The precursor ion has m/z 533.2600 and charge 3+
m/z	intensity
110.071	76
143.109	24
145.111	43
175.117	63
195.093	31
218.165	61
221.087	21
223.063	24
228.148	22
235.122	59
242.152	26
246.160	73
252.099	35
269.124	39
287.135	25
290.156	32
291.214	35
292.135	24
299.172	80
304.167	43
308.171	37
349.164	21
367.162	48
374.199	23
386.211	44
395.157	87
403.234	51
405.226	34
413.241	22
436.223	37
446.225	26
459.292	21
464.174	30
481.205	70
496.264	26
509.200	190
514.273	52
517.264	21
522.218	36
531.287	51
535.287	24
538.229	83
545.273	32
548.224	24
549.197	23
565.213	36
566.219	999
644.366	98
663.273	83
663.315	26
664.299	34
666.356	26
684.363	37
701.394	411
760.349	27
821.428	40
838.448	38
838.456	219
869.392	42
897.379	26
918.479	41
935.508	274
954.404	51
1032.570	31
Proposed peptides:
- [iTRAQ4plex]-TC[Methylthio]NGPPHGIQVER, probability 0.99
PTMs: an iTRAQ 4-plex tag on the N-terminus and methylthio (MMTS) blocking on C2
Chemical formula: C63[13C]3H108N21[15N]O20S2
Calculated mass: 1596.7623 Da
Explained intensity: 80%
Bond coverage: 12 of 12
Protein: Ribulose bisphosphate carboxylase large chain 1 (cbbL1, P0C916)
Order taken from the database: none
Identified fragments:
* 566.219 = b4
* 701.394 = y6
* 935.508 = y8
* 838.456 = y7
* 509.200 = b3
* 644.366 = y5
* 395.157 = b2
* 663.273 = b5
* 299.172 = int. GIQ
* 110.071 = Imm-H
* 246.160 = b1
* 481.205 = a3
* 175.117 = y1
* 218.165 = a1
* 235.122 = int. PH
* 403.234 = y3
* 954.404 = b8
* 531.287 = y4
* 367.162 = a2
* 386.211 = y3-NH3
* 145.111 = tag ion
* 304.167 = y2
* 869.392 = a7
* 918.479 = y8-NH3
* 821.428 = y7-NH3
* 269.124 = int. NGP
* 684.363 = y6-NH3
* 308.171 = int. HGI
* 405.226 = int. PHGI
* 1032.570 = y9
* 897.379 = b7
* 242.152 = int. IQ
* 287.135 = y2-NH3
* 549.197 = b4-NH3

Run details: The sample under study is from Acidithiobacillus ferrooxidans ATCC 53993. Recorded for this sample: strain: ATCC 53993; material: cells; itraq mix: control (114), adapted to 100 mM CdSO4 (115), 60 min shock in 75 mM CdSO4 (116). Protease used: trypsin. The mass spectrometer was TripleTOF 5600.